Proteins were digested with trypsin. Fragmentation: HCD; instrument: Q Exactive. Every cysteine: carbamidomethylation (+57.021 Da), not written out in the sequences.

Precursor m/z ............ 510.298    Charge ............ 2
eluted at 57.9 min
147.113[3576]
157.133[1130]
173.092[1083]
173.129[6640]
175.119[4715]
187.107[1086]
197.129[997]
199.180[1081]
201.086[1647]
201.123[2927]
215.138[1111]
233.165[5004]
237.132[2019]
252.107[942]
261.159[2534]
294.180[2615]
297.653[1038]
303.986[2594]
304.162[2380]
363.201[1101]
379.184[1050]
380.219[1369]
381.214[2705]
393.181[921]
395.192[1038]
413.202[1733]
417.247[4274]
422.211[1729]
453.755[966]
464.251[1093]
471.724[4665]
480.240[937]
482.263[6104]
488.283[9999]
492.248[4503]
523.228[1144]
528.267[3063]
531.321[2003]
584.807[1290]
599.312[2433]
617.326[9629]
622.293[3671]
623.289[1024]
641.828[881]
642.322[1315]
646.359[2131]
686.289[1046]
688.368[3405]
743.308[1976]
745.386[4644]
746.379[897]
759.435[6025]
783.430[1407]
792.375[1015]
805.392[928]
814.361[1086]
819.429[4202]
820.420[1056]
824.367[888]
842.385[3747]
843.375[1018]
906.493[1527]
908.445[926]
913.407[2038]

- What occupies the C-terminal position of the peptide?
  K = lysine.

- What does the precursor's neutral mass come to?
  Neutral mass: 1018.581 Da; formula: (m/z − 1.00728) × 2.

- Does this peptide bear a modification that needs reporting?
  The answer is no.

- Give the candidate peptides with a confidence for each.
  LFLDDRLK (0.99)

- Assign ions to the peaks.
  147.113 -> y1 | 531.321 -> y4 | 646.359 -> y5 | 759.435 -> y6 | 380.219 -> y6^2+ | 906.493 -> y7 | 453.755 -> y7^2+ | 261.159 -> b2 | 233.165 -> a2
Further peaks fit a co-eluting peptide: VGGHAAEYGAEALER, charge 3, m/z 510.58; its peaks: 175.119 -> y1 | 304.162 -> y2 | 417.247 -> y3 | 422.211 -> b5 | 488.283 -> y4 | 617.326 -> y5 | 622.293 -> b7 | 745.386 -> y7 | 908.445 -> y8